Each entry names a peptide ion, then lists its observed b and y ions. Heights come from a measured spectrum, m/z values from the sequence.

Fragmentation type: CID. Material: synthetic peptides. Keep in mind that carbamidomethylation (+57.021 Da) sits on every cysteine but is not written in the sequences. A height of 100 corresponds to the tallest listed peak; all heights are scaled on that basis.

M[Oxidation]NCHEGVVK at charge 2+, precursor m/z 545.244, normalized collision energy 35
201.639 3 y4²⁺
246.181 26 y2
262.086 11 b2
280.091 1 b4²⁺
334.690 4 y6²⁺
345.250 8 y3
373.123 4 b6²⁺
402.271 46 y4
414.705 10 y7²⁺
422.116 28 b3
422.657 28 b7²⁺
471.727 10 y8²⁺
472.192 12 b8²⁺
531.314 53 y5
559.175 12 b4
668.373 35 y6
688.218 36 b5
745.239 8 b6
828.403 42 y7
844.308 65 b7
942.446 11 y8
943.376 100 b8

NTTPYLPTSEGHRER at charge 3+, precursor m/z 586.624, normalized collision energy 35
175.119 1 y1
216.098 15 b2
299.164 8 y4²⁺
304.162 1 y2
317.146 5 b3
327.675 1 y5²⁺
392.196 1 y6²⁺
414.198 1 b4
435.712 1 y7²⁺
460.263 1 y3
534.763 3 y9²⁺
577.262 4 b5
591.305 1 y10²⁺
654.343 1 y5
672.836 1 y11²⁺
690.346 1 b6
721.363 100 y12²⁺
771.887 79 y13²⁺
783.386 1 y6
787.398 1 b7
792.376 1 b14²⁺
822.410 2 y14²⁺
870.418 1 y7
888.446 1 b8
1298.601 1 b12

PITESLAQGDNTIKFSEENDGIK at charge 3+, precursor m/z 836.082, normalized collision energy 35
260.197 1 y2
312.192 5 b3
317.218 7 y3
338.169 1 y6²⁺
402.690 1 y7²⁺
432.245 2 y4
441.234 6 b4
446.206 1 y8²⁺
519.741 2 y9²⁺
528.266 6 b5
546.288 5 y5
583.788 9 y10²⁺
640.330 3 y11²⁺
641.350 10 b6
675.331 10 y6
690.854 4 y12²⁺
712.388 10 b7
747.875 21 y13²⁺
804.373 26 y7
805.389 14 y14²⁺
808.420 100 b15²⁺
840.446 2 b8
851.936 2 b16²⁺
891.405 12 y8
897.929 34 y16²⁺
916.457 7 b17²⁺
933.447 78 y17²⁺
980.979 2 b18²⁺
989.989 35 y18²⁺
1012.495 7 b10
1038.000 2 b19²⁺
1038.474 22 y9
1098.027 33 y20²⁺
1124.024 3 b21²⁺
1126.537 5 b11
1166.569 10 y10
1180.566 3 b22²⁺
1205.093 11 y22²⁺
1227.585 3 b12
1279.653 1 y11
1340.669 4 b13
1380.701 2 y12
1468.764 2 b14
1494.743 2 y13
1615.833 1 b15
1666.792 1 y15
1794.850 1 y16
1865.888 1 y17

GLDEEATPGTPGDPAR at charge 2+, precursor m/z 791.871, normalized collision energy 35
246.156 1 y2
286.140 1 b3
343.209 8 y3
415.182 1 b4
458.236 1 y4
515.257 1 y5
520.262 1 y11²⁺
544.225 3 b5
612.310 50 y6
615.262 7 b6
706.818 2 y14²⁺
713.358 3 y7
716.310 54 b7
763.360 1 y15²⁺
770.379 8 y8
813.362 1 b8
867.432 100 y9
870.384 2 b9
968.480 16 y10
971.432 27 b10
1039.517 8 y11
1068.484 1 b11
1168.559 2 y12
1240.533 7 b13
1297.602 1 y13
1337.586 1 b14

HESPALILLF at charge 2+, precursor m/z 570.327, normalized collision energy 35
166.086 1 y1
267.109 1 b2
279.170 4 y2
318.161 1 b6²⁺
354.141 1 b3
374.703 2 b7²⁺
392.254 7 y3
431.245 37 b8²⁺
451.194 1 b4
487.787 100 b9²⁺
505.338 2 y4
522.231 1 b5
618.422 1 y5
635.315 3 b6
689.460 1 y6
748.399 15 b7
786.512 1 y7
861.483 13 b8
974.567 2 b9

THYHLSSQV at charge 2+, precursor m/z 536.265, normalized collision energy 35
239.114 12 b2
246.145 4 y2
270.122 1 b4²⁺
326.664 1 b5²⁺
333.177 5 y3
370.180 7 b6²⁺
402.177 7 b3
413.696 8 b7²⁺
417.211 1 y7²⁺
420.209 6 y4
477.725 100 b8²⁺
485.741 6 y8²⁺
539.236 1 b4
652.320 22 b5
670.352 3 y6
739.352 13 b6
826.384 5 b7
833.415 19 y7
954.443 4 b8
970.474 1 y8

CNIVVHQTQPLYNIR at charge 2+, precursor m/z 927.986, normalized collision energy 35
275.081 6 b2
288.203 1 y2
388.165 21 b3
402.246 7 y3
426.213 2 b7²⁺
452.256 1 y7²⁺
487.233 15 b4
502.780 1 y8²⁺
565.309 9 y4
586.302 9 b5
589.293 1 b10²⁺
635.339 18 y10²⁺
645.835 1 b11²⁺
678.393 6 y5
684.873 8 y11²⁺
723.361 25 b6
727.366 1 b12²⁺
734.407 12 y12²⁺
775.446 76 y6
784.388 1 b13²⁺
790.949 9 y13²⁺
847.970 2 y14²⁺
851.419 23 b7
903.505 22 y7
952.467 11 b8
1004.552 44 y8
1080.526 35 b9
1132.611 52 y9
1177.578 1 b10
1269.670 100 y10
1290.662 7 b11
1368.738 47 y11
1453.726 7 b12
1467.807 13 y12
1567.769 2 b13
1580.891 1 y13
1680.853 5 b14
1694.934 1 y14

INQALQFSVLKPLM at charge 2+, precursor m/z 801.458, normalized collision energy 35
228.134 1 b2
263.142 3 y2
356.193 3 b3
360.195 84 y3
394.241 1 y7²⁺
427.230 13 b4
488.290 65 y4
540.314 18 b5
588.346 1 y10²⁺
601.374 34 y5
621.864 1 b11²⁺
668.373 15 b6
670.390 9 b12²⁺
687.894 6 y12²⁺
700.443 19 y6
726.932 11 b13²⁺
744.916 5 y13²⁺
787.475 28 y7
815.441 10 b7
902.473 8 b8
934.543 24 y8
1001.541 34 b9
1062.602 22 y9
1114.625 78 b10
1175.686 13 y10
1242.720 100 b11
1246.723 8 y11
1339.773 1 b12
1374.781 3 y12
1452.857 1 b13
1488.824 1 y13

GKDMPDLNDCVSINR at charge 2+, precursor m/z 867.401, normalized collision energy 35
289.162 2 y2
301.151 5 b3
379.181 1 b7²⁺
402.246 3 y3
432.191 9 b4
432.206 9 y7²⁺
489.227 19 y8²⁺
489.278 19 y4
493.716 3 b9²⁺
529.244 4 b5
573.731 1 b10²⁺
588.346 6 y5
603.283 2 y10²⁺
623.266 1 b11²⁺
644.271 22 b6
651.809 14 y11²⁺
717.329 22 y12²⁺
723.324 2 b13²⁺
748.377 35 y6
757.355 7 b7
780.345 4 b14²⁺
838.890 8 y14²⁺
871.398 1 b8
977.447 22 y8
986.425 21 b9
1090.531 27 y9
1146.455 1 b10
1205.558 8 y10
1245.524 19 b11
1302.611 100 y11
1332.556 3 b12
1433.651 11 y12
1445.640 3 b13
1548.678 8 y13
1559.683 5 b14

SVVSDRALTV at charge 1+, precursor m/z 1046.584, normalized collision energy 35
373.208 1 b4
403.255 1 y4
488.235 1 b5
559.356 100 y5
644.336 33 b6
674.383 5 y6
715.373 7 b7
761.415 5 y7
828.457 14 b8
860.484 3 y8
929.505 32 b9
959.552 1 y9